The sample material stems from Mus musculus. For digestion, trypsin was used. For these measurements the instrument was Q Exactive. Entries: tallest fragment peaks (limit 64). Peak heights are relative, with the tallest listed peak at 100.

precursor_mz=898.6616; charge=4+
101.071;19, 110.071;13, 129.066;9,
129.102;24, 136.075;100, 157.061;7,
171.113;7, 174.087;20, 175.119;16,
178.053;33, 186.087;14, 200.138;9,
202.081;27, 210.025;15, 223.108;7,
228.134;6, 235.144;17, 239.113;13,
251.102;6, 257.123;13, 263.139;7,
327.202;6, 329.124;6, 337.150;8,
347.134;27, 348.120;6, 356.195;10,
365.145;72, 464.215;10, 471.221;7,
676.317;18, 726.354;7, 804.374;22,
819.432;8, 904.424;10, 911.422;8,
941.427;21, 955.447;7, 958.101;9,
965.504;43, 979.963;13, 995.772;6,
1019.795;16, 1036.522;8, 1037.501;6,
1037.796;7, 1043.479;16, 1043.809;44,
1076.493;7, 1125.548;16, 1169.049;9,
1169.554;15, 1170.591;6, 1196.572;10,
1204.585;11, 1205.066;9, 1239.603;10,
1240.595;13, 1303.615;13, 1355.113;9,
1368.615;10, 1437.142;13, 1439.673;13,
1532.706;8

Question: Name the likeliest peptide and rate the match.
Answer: NSYVAGQYDDAASYKHLNSHMNALHQGMQANR - secure

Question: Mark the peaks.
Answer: 136.075 (immonium Y), 365.145 (b3), 1043.809 (y28³⁺+i), 202.081 (b2), 347.134 (b3-H2O), 804.374 (y7), 941.427 (y8), 174.087 (a2), 101.071 (immonium Q), 676.317 (y6), 235.144 (internal YV-CO), 1043.479 (y28³⁺), 1019.795 (y27³⁺), 175.119 (y1), 1125.548 (y10), 1169.554 (y20²⁺+i), 186.087 (internal GQ), 110.071 (immonium H), 979.963 (y17²⁺), 257.123 (internal AGQ), 1204.585 (y21²⁺), 464.215 (b4), 1239.603 (y11), 1355.113 (y24²⁺), 200.138 (internal LN-CO), 129.066 (internal AG), 1169.049 (y20²⁺), 958.101 (y25³⁺), 911.422 (y16²⁺), 337.150 (a3), 171.113 (internal VA), 263.139 (internal YV), 471.221 (y8²⁺), 223.108 (internal SY-CO), 1076.493 (y29³⁺), 228.134 (internal LN), 348.120 (b3-NH3), 251.102 (internal SY), 1037.501 (y9-NH3)

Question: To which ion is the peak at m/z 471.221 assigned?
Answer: The peak at m/z 471.221 belongs to y8²⁺, i.e. the last 8 residues (HQGMQANR), charge 2+.

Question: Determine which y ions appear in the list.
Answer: y1, y6, y7, y8, y10, y11, y16, y17, y20, y21, y24, y25, y27, y28 and y29.